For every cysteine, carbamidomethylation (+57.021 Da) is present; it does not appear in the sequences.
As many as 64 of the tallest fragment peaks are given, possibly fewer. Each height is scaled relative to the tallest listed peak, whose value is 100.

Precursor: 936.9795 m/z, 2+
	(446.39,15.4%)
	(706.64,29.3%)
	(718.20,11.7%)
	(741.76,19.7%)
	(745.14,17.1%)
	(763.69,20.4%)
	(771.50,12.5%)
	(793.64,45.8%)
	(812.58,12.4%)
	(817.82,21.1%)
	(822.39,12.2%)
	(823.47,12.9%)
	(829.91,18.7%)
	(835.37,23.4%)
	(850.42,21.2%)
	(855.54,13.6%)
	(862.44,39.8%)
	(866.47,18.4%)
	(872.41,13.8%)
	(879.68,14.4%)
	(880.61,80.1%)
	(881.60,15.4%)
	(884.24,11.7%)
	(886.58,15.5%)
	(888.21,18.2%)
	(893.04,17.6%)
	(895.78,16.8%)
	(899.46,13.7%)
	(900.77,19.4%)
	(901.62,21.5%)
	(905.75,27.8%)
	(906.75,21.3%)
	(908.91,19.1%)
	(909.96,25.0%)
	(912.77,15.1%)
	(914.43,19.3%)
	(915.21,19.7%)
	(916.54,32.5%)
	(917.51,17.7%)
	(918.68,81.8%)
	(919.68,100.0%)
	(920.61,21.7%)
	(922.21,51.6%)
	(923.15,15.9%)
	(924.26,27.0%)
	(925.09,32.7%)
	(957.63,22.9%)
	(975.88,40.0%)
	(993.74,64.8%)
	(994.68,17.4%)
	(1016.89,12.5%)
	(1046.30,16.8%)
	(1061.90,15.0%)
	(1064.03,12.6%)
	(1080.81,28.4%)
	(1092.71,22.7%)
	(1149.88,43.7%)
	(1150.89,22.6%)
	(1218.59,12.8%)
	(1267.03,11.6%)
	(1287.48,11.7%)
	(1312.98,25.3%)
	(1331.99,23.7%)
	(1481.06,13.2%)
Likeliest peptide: GGTVFVYGVLSSMEASIR
ID confidence: 99%
Modifications: none
Elemental formula: C83H133N21O26S
Monoisotopic mass: 1871.9451 Da
Share of listed intensity explained: 27%
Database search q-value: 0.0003
Annotated peaks:
880.61,y(8)
993.74,y(9)
793.64,y(7)
1149.88,y(11)
1080.81,b(11)
1312.98,y(12)
1092.71,y(10)
1150.89,y(11) isotope
908.91,y(17)++
829.91,y(15)++
994.68,y(9) isotope
446.39,y(4)
881.60,y(8) isotope

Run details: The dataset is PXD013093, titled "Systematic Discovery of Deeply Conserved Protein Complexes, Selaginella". The sample analysed here came from Selaginella moellendorffii. Proteolysis: trypsin. Mass spectrometer used: Orbitrap Fusion Lumos. Fragment masses are of low resolution, good to about 0.5 m/z.